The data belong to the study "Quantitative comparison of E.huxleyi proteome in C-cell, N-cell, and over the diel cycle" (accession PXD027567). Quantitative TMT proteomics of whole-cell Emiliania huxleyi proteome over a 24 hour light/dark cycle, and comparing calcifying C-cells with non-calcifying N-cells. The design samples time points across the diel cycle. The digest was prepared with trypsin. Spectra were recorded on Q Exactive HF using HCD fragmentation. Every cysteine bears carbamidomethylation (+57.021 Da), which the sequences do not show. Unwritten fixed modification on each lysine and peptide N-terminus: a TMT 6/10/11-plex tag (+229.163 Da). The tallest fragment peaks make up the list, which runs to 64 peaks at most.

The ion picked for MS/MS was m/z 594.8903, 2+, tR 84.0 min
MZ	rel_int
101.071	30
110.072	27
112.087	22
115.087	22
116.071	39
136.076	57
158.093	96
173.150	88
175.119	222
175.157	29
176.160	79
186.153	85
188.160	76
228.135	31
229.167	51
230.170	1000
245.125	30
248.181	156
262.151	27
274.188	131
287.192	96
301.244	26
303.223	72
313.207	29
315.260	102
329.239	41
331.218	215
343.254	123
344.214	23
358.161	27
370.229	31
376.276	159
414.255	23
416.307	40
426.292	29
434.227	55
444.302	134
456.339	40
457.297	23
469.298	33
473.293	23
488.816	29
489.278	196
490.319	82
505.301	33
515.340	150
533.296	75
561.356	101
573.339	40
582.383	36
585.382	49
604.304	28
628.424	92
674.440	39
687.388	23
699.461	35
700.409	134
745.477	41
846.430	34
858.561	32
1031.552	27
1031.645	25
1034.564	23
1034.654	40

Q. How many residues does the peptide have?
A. Residue count: 7.

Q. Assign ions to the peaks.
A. tag ion (230.170), b1 (331.218), y1 (376.276), b3 (515.340), b2 (444.302), y3 (561.356), b4 (628.424), a1 (303.223), y5 (745.477), a2 (416.307), y4 (674.440), y6 (858.561), Imm-Q (101.071), b2-H2O (426.292)

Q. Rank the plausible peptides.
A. {"TIAIGQK": "95%"}
Probably co-isolated: ILEDVQSR (2+, m/z 594.84): y1 (175.119), y2 (262.151), b2 (456.339), y4 (489.278), b3 (585.382), y5 (604.304), b4 (700.409), y7 (846.430)